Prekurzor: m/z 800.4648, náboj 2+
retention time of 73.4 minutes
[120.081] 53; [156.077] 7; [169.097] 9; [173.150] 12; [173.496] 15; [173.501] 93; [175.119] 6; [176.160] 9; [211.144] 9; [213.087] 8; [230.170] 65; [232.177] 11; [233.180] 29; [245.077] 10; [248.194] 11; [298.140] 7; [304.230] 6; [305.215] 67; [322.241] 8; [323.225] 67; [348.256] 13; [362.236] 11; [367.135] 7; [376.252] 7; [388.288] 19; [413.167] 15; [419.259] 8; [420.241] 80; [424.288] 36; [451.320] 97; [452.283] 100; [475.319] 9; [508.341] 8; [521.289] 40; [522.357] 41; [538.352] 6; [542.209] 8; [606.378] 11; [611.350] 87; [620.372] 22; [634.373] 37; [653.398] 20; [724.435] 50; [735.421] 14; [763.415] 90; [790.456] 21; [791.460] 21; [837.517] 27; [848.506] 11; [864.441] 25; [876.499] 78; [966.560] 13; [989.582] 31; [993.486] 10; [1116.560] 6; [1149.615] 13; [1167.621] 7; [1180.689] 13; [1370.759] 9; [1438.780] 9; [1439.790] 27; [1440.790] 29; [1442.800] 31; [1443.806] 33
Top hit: [TMTpro]-DTLELIC[Carbamidomethyl]K[TMTpro] (very high, 99%)
Elemental formula: C58[13C]14H124N12[15N]4O21S | Calculated mass: 1598.9199 Da | Error: -3.0 ppm | Explained intensity: 45% | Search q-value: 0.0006 | Source protein: TIAM Rac1 associated GEF 1 (Tiam1, A0ABK0LCY7) | Protein positions: 807-814 | Taxon: Rattus norvegicus | Order taken from the database: none
Assigned peaks: tag ion (305.215); y4^2+ (419.259); b1 (420.241); y1 (451.320); b2 (521.289); a3 (606.378); y2 (611.350); b3 (634.373); y3 (724.435); a4 (735.421); b4 (763.415); precursor-H2O^2+ (791.460); y4 (837.517); a5 (848.506); b5 (876.499); y5 (966.560); b6 (989.582); b7 (1149.615); y7 (1180.689)

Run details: The sample derives from Rattus norvegicus. Recorded for this sample: material: whole brain. Digest: trypsin. Measured on Orbitrap Fusion (HCD).